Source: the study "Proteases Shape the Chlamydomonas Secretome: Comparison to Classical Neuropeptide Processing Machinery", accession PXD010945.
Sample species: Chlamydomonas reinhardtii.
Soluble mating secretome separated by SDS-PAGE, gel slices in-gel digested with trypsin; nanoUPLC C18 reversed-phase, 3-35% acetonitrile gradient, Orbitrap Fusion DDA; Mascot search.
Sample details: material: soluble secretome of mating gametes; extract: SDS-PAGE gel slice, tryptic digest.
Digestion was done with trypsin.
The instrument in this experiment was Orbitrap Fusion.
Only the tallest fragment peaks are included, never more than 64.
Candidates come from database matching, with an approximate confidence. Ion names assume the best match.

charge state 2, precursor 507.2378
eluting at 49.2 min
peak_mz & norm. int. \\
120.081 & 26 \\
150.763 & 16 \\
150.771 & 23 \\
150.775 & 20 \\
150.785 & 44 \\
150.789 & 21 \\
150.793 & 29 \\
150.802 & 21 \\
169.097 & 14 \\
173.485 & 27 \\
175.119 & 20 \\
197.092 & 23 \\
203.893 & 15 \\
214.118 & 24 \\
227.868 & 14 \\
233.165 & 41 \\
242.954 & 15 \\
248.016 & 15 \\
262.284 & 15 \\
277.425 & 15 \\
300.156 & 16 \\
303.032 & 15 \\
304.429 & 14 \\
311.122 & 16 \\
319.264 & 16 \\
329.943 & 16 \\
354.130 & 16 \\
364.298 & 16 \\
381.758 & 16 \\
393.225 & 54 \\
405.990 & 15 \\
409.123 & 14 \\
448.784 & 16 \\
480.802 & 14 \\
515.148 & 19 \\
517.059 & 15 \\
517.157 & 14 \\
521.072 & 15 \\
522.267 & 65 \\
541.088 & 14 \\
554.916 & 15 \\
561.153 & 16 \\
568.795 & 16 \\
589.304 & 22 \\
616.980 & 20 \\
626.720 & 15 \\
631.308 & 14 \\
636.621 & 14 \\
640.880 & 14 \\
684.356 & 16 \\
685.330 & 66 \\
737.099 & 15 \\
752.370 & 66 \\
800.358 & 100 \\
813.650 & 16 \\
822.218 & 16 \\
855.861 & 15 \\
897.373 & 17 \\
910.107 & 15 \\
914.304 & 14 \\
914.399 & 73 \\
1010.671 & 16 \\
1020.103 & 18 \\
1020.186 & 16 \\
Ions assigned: y(6) 800.358 | y(7) 914.399 | y(5) 685.330 | y(4) 522.267 | y(3) 393.225 | imm(F) 120.081 | b(2) 214.118 | b(2)-NH3 197.092 | y(1) 175.119 | y(7)-NH3 897.373
Peptide: VNDYEAFR
Probability correct: 99%
Other contenders: none found
PTMs: none; Precursor mass error: -0.4 ppm; Bond coverage: 6 of 7; Species: Chlamydomonas reinhardtii; Neutral mass: 1012.461 Da